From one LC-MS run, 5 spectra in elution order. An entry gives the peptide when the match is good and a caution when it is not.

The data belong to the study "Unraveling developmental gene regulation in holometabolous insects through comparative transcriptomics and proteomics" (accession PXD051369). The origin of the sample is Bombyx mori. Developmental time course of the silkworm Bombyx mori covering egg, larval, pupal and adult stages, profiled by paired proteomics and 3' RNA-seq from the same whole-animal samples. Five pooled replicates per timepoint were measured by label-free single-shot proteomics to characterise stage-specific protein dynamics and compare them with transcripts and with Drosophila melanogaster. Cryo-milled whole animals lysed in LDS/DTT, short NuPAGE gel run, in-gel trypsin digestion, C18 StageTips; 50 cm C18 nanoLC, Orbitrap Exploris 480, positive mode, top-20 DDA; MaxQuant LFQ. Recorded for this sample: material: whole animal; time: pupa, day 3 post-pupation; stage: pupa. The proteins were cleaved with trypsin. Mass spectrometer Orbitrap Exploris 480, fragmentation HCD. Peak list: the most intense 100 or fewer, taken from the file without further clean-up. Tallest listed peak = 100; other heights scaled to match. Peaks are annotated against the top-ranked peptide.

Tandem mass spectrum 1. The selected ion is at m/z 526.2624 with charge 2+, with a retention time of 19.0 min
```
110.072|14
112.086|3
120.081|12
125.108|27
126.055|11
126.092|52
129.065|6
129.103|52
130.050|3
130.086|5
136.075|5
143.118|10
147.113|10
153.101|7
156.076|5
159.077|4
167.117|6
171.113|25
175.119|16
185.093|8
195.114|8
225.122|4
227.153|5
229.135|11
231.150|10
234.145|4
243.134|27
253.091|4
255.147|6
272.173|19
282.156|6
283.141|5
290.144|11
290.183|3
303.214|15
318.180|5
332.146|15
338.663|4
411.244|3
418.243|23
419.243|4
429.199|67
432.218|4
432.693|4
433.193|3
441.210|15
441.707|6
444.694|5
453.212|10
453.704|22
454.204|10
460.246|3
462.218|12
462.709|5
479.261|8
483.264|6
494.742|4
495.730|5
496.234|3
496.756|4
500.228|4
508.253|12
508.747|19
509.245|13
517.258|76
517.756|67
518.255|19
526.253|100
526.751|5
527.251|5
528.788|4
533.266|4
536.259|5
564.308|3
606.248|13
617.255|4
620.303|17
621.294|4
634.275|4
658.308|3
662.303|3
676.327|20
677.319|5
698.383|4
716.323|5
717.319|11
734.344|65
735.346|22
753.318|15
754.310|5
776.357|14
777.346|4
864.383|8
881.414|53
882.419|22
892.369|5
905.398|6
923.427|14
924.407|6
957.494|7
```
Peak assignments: y1 147.113, y2 303.214, y3 418.243, y4 533.266, y5 620.303, y6 734.344, y7 881.414, y7 2+ 441.210, b1 171.113, b2 318.180, b3 432.218, b5 634.275, b7 905.398, b7 2+ 453.212, y1-H2O 129.103, y1-NH3 130.086, y6-H2O 716.323, y6-NH3 717.319, y7-NH3 864.383, y7-NH3 2+ 432.693, b5-NH3 617.255, b7-NH3 2+ 444.694, a1 143.118, a2 290.183, parent-H2O 2+ 517.258, R-NH3 immonium 112.086, F immonium 120.081, y3 M+1 419.243, y7-NH3 2+ M+1 433.193, parent-H2O 2+ M+1 517.756, parent-H2O 2+ M+2 518.255, y6 M+1 735.346, y7 M+1 882.419
What it could be: {"(ac)-KFNSDDRK": "90%"}
Theoretical neutral mass: 1050.5094 Da

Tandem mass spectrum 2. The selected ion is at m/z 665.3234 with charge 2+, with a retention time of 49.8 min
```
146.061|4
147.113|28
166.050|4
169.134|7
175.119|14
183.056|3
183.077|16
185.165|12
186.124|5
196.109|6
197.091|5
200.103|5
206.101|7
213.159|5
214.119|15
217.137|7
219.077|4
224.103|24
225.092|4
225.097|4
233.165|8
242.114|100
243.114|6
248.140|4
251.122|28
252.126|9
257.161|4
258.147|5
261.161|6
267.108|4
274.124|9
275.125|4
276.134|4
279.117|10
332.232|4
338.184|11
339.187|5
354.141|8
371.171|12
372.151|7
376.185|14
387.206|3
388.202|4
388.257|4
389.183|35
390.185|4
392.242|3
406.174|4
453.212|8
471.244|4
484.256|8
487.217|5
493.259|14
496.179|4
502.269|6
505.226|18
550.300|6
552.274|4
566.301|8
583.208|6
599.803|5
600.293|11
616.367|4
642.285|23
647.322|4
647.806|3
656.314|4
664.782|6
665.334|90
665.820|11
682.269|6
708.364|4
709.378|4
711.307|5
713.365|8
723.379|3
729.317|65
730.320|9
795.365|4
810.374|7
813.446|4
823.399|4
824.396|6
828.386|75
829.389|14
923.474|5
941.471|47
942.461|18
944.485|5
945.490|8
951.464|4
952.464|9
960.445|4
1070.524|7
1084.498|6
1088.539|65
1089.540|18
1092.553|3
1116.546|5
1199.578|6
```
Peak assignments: y1 147.113, y4 376.185, y5 505.226, y6 642.285, y7 729.317, y8 828.386, y9 941.471, y9 2+ 471.244, y10 1088.539, b2 242.114, b3 389.183, b4 502.269, y5-H2O 487.217, y7-H2O 711.307, y8-H2O 810.374, y10-H2O 1070.524, y11-NH3 1199.578, y11-H2O 2+ 599.803, y11-NH3 2+ 600.293, b2-H2O 224.103, b3-H2O 371.171, b4-H2O 484.256, a2 214.119, int. IV-CO 185.165, int. IV 213.159, int. SH 225.097, int. FI-CO 233.165, int. QF-CO 248.140, int. FI 261.161, int. HE 267.108, int. QF 276.134, int. SHE 354.141, int. VSHE 453.212, b3 M+1 390.185, y7 M+1 730.320, y8 M+1 829.389, y10 M+1 1089.540
What it could be: {"(ac)-AQFIVSHEGGDK": "55%", "other": "45%"}

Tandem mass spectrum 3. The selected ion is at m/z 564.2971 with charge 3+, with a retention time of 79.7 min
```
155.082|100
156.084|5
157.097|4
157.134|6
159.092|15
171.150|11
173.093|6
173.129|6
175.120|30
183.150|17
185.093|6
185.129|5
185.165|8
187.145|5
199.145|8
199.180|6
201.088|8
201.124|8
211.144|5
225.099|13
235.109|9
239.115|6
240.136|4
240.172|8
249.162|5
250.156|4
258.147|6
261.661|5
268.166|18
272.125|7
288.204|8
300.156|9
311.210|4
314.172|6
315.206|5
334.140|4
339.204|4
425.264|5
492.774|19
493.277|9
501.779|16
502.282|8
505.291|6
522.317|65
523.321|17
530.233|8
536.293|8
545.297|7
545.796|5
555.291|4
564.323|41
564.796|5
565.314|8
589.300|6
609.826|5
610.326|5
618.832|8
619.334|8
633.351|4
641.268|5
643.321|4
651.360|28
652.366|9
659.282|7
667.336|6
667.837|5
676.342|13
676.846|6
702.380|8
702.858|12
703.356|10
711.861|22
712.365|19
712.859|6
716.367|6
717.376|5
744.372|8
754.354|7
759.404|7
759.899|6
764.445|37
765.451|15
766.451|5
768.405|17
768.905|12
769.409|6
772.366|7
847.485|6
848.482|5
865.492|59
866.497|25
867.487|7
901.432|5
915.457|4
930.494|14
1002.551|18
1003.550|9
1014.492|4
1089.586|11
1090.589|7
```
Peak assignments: y1 175.120, y2 288.204, y3 425.264, y4 522.317, y4 2+ 261.661, y5 651.360, y6 764.445, y7 865.492, y8 1002.551, y8 2+ 501.779, y9 1089.586, y9 2+ 545.297, y10 2+ 618.832, y11 2+ 676.342, y12 2+ 711.861, y13 2+ 768.405, b2 155.082, b3 268.166, b4 339.204, y4-NH3 505.291, y5-H2O 633.351, y7-H2O 847.485, y8-H2O 2+ 492.774, y9-H2O 2+ 536.293, y10-H2O 2+ 609.826, y11-H2O 2+ 667.336, y12-H2O 2+ 702.858, y13-H2O 2+ 759.404, b3-H2O 250.156, a3 240.172, a4 311.210, int. LA-CO 157.134, int. PL-CO 183.150, int. LA 185.129, int. PL 211.144, int. SH 225.099, int. FS 235.109, int. HT 239.115, int. LAD 300.156, int. ADF 334.140, b2 M+1 156.084, y8-H2O 2+ M+1 493.277, y8 2+ M+1 502.282, y4 M+1 523.321, y9 2+ M+1 545.796, y10-H2O 2+ M+1 610.326, y10 2+ M+1 619.334, y5 M+1 652.366, y11-H2O 2+ M+1 667.837, y11 2+ M+1 676.846, y12-H2O 2+ M+1 703.356, y12 2+ M+1 712.365, y6 M+1 765.451, y6 M+2 766.451, y13 2+ M+1 768.905, y13 2+ M+2 769.409, y7-H2O M+1 848.482, y7 M+1 866.497, y8 M+1 1003.550, y9 M+1 1090.589
What it could be: {"GPLADFSHTIEPHLR as its M+1 isotope": "99%"}
Theoretical neutral mass: 1688.8635 Da

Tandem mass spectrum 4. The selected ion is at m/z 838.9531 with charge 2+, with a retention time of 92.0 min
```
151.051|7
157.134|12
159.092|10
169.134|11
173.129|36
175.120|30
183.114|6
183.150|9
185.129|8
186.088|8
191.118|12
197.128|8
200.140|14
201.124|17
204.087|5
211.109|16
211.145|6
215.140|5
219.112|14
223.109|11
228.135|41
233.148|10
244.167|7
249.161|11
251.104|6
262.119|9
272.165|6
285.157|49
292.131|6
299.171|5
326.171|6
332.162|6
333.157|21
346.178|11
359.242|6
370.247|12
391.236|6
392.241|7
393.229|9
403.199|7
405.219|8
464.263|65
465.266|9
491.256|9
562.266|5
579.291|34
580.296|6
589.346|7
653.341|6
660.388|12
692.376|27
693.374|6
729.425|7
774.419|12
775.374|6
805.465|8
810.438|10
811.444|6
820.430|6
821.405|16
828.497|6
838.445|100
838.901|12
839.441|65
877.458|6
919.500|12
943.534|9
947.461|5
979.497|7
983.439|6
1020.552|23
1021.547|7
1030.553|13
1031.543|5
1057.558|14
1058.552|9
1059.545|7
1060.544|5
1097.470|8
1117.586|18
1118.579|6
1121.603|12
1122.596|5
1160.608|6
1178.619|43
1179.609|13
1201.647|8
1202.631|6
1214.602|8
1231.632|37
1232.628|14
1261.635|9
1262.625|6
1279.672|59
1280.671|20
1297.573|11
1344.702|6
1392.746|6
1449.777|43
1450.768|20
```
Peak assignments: y1 175.120, y3 393.229, y4 464.263, y5 579.291, y6 692.376, y7 805.465, y8 919.500, y9 1020.552, y10 1121.603, y11 1178.619, y12 1279.672, y13 1392.746, y14 1449.777, b2 228.135, b3 285.157, y5-NH3 562.266, y11-H2O 1160.608, b2-NH3 211.109, a2 200.140, int. QG 186.088, int. AF-CO 191.118, int. LT-H2O 197.128, int. LT 215.140, int. AF 219.112, int. QGL 299.171, y4 M+1 465.266, y5 M+1 580.296, y6 M+1 693.374, y9 M+1 1021.547, y12 M+1 1280.671, y14 M+1 1450.768
What it could be: {"VQGLTGTTNILN(deam)AFAR": "99%"}
Theoretical neutral mass: 1675.8893 Da

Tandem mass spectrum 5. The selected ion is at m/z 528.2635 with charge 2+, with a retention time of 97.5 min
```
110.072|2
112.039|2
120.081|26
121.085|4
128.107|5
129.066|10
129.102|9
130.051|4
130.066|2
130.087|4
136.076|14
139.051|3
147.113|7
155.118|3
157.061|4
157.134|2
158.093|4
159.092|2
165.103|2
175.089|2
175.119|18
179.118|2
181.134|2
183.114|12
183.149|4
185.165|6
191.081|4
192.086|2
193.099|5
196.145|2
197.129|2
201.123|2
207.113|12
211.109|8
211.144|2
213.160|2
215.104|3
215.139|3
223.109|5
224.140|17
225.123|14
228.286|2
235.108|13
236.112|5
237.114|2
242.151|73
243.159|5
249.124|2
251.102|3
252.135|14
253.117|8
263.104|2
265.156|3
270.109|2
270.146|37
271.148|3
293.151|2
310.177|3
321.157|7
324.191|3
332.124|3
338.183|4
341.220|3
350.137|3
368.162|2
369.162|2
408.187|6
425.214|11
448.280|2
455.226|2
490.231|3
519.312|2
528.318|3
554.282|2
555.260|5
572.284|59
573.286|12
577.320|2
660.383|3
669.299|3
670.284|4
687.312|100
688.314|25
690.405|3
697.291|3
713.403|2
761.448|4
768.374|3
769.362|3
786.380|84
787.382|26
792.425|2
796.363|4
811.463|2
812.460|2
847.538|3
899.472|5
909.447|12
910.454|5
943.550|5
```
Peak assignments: y1 175.119, y2 338.183, y3 425.214, y4 572.284, y5 687.312, y6 786.380, y7 899.472, b1 157.061, b2 270.146, y1-NH3 158.093, y2-NH3 321.157, y3-NH3 408.187, y4-NH3 555.260, y5-H2O 669.299, y5-NH3 670.284, y6-H2O 768.374, b2-H2O 252.135, b2-NH3 253.117, a1 129.066, a2 242.151, a3 341.220, int. LV-CO 185.165, int. FS-CO 207.113, int. LV 213.160, int. VD 215.104, int. SY-CO 223.109, int. FS 235.108, int. SY 251.102, int. DF 263.104, int. DFS-H2O 332.124, int. DFS 350.137, F immonium 120.081, Y immonium 136.076, F immonium M+1 121.085, int. FS M+1 236.112, int. FS M+2 237.114, b2 M+1 271.148, y4 M+1 573.286, y5 M+1 688.314, y6 M+1 787.382
What it could be: {"(ac)-NLVDFSYR": "85%", "other": "15%"}
Theoretical neutral mass: 1054.5084 Da